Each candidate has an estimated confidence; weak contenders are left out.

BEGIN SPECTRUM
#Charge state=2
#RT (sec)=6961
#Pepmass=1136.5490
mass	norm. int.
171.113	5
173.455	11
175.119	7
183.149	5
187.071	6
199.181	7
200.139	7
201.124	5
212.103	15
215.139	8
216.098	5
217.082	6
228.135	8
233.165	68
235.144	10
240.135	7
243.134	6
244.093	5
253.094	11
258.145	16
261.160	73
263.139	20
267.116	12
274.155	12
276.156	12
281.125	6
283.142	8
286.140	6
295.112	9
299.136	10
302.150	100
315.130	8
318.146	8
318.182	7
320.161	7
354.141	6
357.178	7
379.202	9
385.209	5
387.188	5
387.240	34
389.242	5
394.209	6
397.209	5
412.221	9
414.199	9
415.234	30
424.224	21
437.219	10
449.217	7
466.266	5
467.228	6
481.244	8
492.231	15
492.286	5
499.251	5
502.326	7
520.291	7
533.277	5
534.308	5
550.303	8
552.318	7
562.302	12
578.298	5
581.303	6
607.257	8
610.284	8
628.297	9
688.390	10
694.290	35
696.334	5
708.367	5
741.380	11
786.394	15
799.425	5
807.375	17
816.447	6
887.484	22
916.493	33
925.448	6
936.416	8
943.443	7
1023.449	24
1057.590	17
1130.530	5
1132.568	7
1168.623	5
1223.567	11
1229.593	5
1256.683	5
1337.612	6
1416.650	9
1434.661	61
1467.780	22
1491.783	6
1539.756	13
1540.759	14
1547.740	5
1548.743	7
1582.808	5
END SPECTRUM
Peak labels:
  233.165 a2
  258.145 y2-H2O
  261.160 b2
  276.156 y2
  281.125 int PNS-H2O
  299.136 int PNS
  302.150 int PGF
  318.146 int YPG
  318.182 int GFL
  387.188 y3-H2O
  412.221 int LPNS
  415.234 int PGFL
  424.224 b3
  492.231 y4
  499.251 int PNSLS
  550.303 a5
  578.298 b5
  607.257 y5
  628.297 int PNSLSE
  694.290 y6
  807.375 y7
  936.416 y8
  1023.449 y9
  1223.567 y11
  1337.612 y12
  1416.650 y13-H2O
  1434.661 y13
  1547.740 y14
  1548.743 y14 13C
Peptide candidates:
#1 FLYPGFLPNSLSEISDSEEK (confidence 98%)
Modifications: none
Elemental formula: C104H154N22O35
Theoretical neutral mass: 2271.0947 Da
Error: -4.9 ppm
Matched intensity: 49%
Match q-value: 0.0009
Protein match: 4-hydroxy-3-methylbut-2-enyl diphosphate reductase (ispH, Q8RI52)
Protein's organism: Fusobacterium nucleatum
Cleavage: one end was not made by the enzyme

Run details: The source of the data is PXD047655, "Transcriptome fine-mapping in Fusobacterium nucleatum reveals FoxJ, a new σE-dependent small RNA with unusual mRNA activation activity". Species of origin: Fusobacterium nucleatum subsp. nucleatum ATCC 23726. The peptides result from digestion with trypsin. Precursors were fragmented using HCD; instrument: Orbitrap Fusion.